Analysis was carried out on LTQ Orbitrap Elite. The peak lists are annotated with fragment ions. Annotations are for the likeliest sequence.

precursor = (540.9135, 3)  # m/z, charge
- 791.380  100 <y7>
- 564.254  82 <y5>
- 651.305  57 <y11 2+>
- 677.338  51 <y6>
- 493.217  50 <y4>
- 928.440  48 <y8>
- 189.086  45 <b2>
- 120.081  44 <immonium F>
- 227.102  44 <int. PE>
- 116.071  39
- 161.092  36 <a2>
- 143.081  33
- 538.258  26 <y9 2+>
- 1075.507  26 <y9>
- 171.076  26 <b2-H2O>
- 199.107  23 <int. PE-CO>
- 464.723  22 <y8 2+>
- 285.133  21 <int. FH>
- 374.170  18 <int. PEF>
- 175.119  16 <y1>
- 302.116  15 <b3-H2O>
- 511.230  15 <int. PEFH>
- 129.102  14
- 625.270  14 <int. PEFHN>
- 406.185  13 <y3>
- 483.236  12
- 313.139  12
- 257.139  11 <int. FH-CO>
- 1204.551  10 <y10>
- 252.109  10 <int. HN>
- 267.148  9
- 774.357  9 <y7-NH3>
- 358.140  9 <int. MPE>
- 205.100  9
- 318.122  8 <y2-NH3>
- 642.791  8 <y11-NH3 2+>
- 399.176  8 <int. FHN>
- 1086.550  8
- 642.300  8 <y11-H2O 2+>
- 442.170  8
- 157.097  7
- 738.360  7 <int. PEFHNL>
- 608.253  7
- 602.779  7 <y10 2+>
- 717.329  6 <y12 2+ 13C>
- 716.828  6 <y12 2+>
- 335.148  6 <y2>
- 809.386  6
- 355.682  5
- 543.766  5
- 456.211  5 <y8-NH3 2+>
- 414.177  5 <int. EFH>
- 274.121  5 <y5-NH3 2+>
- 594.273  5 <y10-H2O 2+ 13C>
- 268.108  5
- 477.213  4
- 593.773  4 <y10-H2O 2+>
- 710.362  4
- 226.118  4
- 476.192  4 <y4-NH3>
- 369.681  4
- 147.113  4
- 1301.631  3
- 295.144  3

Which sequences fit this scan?
STMPEFHNLASAC(cam)R, 99%

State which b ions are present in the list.
b2.

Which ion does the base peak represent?
At m/z 791.380 the ion is y7, which denotes the last 7 residues (NLASACR), charge 1+.

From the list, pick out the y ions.
y1, y2, y3, y4, y5, y6, y7, y8, y9, y10, y11 and y12.